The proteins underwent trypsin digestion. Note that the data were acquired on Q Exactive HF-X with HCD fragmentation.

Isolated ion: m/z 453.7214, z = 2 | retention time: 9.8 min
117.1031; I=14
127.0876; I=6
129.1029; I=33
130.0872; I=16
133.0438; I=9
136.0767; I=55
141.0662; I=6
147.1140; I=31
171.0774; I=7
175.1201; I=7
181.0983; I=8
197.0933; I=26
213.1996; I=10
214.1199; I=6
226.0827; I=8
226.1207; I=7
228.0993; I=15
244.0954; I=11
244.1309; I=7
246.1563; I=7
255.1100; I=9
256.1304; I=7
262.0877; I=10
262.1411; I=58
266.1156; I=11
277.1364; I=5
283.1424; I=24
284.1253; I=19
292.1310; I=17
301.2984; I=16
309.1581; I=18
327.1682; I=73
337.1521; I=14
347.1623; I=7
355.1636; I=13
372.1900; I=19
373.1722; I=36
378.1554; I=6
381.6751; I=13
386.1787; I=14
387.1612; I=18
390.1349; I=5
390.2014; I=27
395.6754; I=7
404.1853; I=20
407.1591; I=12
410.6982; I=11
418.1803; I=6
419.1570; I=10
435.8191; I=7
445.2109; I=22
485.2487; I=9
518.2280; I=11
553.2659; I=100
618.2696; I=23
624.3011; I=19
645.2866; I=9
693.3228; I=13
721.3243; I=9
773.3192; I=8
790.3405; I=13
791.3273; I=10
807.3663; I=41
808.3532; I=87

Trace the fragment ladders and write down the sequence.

Precursor (2+) at m/z 453.7214: neutral mass 905.428 Da.

y series, C-terminal end first, starting from the mass of water plus a proton (19.018):
y1 147.1140: +128.0962 = K
y2 262.1411: +115.0271 = D
y3 390.2014: +128.0603 = Q
y4 553.2659: +163.0645 = Y
y5 624.3011: +71.0352 = A
y6 693.3228: +69.0217 = S(-18.01)
y7 807.3663: +114.0435 = N
The gap from the last y ion to the whole peptide (MH+) is 99.07, which corresponds to V

b ladder, read from the N-terminal end, beginning with a proton (1.007):
b2 214.1199: +213.1126 = tentatively G + R, or N + V, order unknown
b3 283.1424: +69.0225 = S(-18.01)

The peptide in the match is VNS[-18.0106]AYQDK, at 905.424 Da by calculation.

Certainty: fairly high, 90%
Peak labels: 147.1140 y1; 262.1411 y2; 390.2014 y3; 553.2659 y4; 277.1364 y4 2+; 624.3011 y5; 693.3228 y6; 347.1623 y6 2+; 807.3663 y7; 404.1853 y7 2+; 214.1199 b2; 283.1424 b3; 129.1029 y1-H2O; 130.0872 y1-NH3; 244.1309 y2-H2O; 372.1900 y3-H2O; 373.1722 y3-NH3; 790.3405 y7-NH3; 395.6754 y7-NH3 2+; 197.0933 b2-NH3; 266.1156 b3-NH3; 337.1521 b4-NH3; 445.2109 precursor-NH3 2+; 141.0662 int. S[-18.0106]A; 244.0954 int. QD; 255.1100 int. NS[-18.0106]A; 292.1310 int. YQ; 407.1591 int. YQD; 136.0767 imm. Y